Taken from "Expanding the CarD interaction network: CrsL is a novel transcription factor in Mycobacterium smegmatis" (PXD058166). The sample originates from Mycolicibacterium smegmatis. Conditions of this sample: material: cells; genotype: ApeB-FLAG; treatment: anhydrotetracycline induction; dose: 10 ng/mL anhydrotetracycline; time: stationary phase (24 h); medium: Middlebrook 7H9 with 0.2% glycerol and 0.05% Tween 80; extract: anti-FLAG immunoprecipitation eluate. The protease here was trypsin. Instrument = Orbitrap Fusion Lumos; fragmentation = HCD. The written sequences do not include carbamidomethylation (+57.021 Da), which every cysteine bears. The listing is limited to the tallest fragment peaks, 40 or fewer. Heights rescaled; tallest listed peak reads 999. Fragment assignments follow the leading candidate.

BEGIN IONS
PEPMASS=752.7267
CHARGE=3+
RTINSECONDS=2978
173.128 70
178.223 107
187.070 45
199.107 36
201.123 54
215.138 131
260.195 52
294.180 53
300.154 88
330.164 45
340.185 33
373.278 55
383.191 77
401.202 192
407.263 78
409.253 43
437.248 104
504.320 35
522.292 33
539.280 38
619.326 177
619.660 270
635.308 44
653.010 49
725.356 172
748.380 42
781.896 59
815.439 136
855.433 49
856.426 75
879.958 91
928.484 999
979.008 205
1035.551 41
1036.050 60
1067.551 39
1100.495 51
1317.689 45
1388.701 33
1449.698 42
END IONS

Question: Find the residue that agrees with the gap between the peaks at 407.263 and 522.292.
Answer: Observed 115.029, residue mass 115.027, matched to aspartate (D).

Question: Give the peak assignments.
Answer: y2 (294.180), y3 (407.263), y4 (522.292), y6 (748.380), y8 (1067.551), y10 (1317.689), y13²⁺ (815.439), y14²⁺ (879.958), y15²⁺ (928.484), y16²⁺ (979.008), y16³⁺ (653.010), y17²⁺ (1035.551), b2 (187.070), b3 (300.154), b4 (401.202), b4-H2O (383.191), TP internal (199.107), IT internal (215.138), DIT internal (330.164), PEL internal (340.185), PELQA internal (539.280), y17²⁺+i (1036.050)

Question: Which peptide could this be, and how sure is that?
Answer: ADITPELQAHLRYPEDLFK
Estimated probability: 99%